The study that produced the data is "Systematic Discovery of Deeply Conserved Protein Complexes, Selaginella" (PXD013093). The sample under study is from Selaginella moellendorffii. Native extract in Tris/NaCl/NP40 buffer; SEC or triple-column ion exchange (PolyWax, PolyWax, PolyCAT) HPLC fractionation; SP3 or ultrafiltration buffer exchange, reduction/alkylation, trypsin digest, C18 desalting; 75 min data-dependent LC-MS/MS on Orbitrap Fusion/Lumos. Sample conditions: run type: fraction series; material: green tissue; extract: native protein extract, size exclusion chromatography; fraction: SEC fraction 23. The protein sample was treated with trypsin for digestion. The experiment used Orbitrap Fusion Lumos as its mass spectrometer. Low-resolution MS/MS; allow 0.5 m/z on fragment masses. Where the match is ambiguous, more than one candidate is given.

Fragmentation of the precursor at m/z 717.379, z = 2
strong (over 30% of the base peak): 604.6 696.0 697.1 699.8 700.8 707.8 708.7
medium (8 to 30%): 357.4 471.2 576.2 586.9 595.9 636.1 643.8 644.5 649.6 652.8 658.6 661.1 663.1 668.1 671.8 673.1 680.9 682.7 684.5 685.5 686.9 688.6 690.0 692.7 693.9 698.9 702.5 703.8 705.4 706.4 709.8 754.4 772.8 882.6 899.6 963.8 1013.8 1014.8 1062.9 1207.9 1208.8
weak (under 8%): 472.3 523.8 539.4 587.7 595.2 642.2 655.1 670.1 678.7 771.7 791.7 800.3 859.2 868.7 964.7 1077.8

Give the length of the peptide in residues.
It has 13 residues.

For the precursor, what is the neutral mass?
Using (m/z − 1.00728) × 2, the mass is 1432.743 Da.

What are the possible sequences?
IIGHNQQGDNPIK
Match probability: 99%
Alternatives: none close

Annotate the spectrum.
357.4 is y3, 643.8 is y6, 771.7 is y7, 899.6 is y8, 1013.8 is y9, 576.2 is y10²⁺, 1207.9 is y11, 604.6 is y11²⁺, 661.1 is y12²⁺, 791.7 is b7, 963.8 is b9, 1077.8 is b10, 882.6 is y8-NH3, 708.7 is precursor-H2O²⁺, 964.7 is b9 13C, 1014.8 is y9 13C, 1208.8 is y11 13C

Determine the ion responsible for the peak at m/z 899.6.
At m/z 899.6 the ion is y8, which denotes the last 8 residues (QQGDNPIK), charge 1+.

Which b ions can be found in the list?
b7, b9 and b10.